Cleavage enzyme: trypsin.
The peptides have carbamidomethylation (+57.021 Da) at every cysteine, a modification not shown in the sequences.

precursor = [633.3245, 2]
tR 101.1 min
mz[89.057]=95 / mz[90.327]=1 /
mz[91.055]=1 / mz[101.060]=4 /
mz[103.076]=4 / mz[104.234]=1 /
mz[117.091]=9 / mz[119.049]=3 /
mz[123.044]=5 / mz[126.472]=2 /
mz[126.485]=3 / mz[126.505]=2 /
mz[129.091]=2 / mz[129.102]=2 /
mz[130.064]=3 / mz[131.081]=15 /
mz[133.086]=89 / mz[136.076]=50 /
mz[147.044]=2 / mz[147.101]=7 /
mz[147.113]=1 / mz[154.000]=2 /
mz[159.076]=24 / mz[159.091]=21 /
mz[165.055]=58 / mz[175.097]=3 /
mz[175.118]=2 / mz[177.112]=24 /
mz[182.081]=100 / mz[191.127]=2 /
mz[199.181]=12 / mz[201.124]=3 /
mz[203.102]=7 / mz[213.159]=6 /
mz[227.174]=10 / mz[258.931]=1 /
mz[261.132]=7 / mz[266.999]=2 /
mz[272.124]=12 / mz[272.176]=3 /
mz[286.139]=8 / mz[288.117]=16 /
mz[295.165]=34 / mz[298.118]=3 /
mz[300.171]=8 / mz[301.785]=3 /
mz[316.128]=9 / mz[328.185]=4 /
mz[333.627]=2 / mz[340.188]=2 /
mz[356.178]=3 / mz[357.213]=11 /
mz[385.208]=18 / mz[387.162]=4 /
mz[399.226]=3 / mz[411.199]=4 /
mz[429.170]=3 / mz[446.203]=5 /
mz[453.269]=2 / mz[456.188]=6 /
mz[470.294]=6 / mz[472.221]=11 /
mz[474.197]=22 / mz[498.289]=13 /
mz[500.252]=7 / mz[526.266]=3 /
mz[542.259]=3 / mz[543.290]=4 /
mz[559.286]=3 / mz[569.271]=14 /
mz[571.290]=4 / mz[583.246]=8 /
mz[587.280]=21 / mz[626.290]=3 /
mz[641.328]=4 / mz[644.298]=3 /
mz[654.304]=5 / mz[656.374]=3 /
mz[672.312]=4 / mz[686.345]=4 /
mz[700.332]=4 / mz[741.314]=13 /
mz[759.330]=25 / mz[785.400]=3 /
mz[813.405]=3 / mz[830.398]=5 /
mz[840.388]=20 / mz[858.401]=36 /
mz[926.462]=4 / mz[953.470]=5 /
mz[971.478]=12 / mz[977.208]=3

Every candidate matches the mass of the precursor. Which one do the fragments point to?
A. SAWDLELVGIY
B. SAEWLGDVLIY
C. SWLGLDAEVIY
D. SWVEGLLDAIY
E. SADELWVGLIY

Answer: B
The b and y ion matches total 4 for A, 10 for B, 3 for C, 3 for D and 5 for E.

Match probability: 99%
Assigned peaks: a(2) at 131.08, Imm-Y at 136.08, b(2) at 159.08, Imm-W at 159.09, y(1) at 182.08, internal LI-CO at 199.18, internal VL at 213.16, internal LI at 227.17, internal GDV at 272.12, internal WL-CO at 272.18, internal LGD at 286.14, b(3) at 288.12, y(2) at 295.17, internal EW-H2O at 298.12, internal WL at 300.17, internal EW at 316.13, internal DVL at 328.19, internal LGDV at 385.21, a(4) at 446.20, b(4)-H2O at 456.19, internal WLGD at 472.22, b(4) at 474.20, internal AEWL at 500.25, a(5) at 559.29, b(5)-H2O at 569.27, b(5) at 587.28, b(6)-H2O at 626.29, b(6) at 644.30, b(7)-H2O at 741.31, b(7) at 759.33, a(8) at 830.40, b(8)-H2O at 840.39, b(8) at 858.40, b(9)-H2O at 953.47, b(9) at 971.48